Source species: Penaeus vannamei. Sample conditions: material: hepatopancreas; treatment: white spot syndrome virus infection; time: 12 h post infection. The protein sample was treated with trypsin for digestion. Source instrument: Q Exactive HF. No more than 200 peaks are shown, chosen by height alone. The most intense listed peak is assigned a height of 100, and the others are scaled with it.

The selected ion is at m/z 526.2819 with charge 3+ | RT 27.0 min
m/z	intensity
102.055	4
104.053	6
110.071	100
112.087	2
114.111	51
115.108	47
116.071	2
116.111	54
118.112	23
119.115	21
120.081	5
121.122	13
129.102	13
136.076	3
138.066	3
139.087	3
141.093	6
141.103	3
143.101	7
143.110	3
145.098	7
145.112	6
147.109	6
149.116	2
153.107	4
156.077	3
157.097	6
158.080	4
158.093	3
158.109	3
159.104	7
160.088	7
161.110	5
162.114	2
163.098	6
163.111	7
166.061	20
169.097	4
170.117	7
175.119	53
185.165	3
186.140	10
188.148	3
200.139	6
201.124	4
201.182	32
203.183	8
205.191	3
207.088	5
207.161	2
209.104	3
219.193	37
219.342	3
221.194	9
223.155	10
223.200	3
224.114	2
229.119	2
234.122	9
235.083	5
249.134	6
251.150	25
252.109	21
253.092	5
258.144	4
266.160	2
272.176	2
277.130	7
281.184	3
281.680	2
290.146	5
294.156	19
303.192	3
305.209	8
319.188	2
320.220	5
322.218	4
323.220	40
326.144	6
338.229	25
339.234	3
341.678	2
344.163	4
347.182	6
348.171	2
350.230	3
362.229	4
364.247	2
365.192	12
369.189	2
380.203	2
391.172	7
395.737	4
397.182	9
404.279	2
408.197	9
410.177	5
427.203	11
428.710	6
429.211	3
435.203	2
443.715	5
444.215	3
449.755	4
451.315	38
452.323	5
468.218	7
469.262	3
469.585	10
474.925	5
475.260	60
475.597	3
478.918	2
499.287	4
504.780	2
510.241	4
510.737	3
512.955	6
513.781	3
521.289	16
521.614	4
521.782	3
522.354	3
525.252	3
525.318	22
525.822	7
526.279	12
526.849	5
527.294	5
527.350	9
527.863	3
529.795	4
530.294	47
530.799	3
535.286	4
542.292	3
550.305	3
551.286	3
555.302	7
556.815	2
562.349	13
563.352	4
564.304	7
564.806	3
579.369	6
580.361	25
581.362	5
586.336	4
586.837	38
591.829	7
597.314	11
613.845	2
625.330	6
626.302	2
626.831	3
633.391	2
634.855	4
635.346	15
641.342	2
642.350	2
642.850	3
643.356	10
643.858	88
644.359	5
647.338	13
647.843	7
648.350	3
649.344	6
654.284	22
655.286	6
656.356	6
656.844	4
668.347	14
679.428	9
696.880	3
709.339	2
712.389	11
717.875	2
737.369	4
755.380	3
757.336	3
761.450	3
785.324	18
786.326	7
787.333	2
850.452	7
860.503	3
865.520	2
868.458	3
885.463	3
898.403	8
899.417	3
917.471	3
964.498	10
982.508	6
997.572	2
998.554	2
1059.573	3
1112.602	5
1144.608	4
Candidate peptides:
  STHAAGEMLVEK[iTRAQ8plex]	secure
Precursor mass error: +0.3 ppm
Bond coverage: 8 of 11
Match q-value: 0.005
Protein match: Spectrin alpha chain (C7M84_018870, A0A3R7LUE4)
Protein's organism: Penaeus vannamei
Observed mass: 1575.824 Da
Order not fixed by the main ion series: S1-H3, G6-E7
Identified fragments:
102.055 Imm-E
104.053 Imm-M
110.071 Imm-H
114.111 reporter ion
115.108 reporter ion
116.111 reporter ion
118.112 reporter ion
119.115 reporter ion
121.122 reporter ion
281.680 y2-H2O++
326.144 b3
369.189 a4
397.182 b4
451.315 y1
452.323 y1 isotope
468.218 b5
526.279 precursor+++
555.302 y7++
562.349 y2-H2O
563.352 y2-H2O isotope
580.361 y2
581.362 y2 isotope
654.284 b7
655.286 b7 isotope
679.428 y3
785.324 b8
786.326 b8 isotope
787.333 b8 2nd isotope
898.403 b9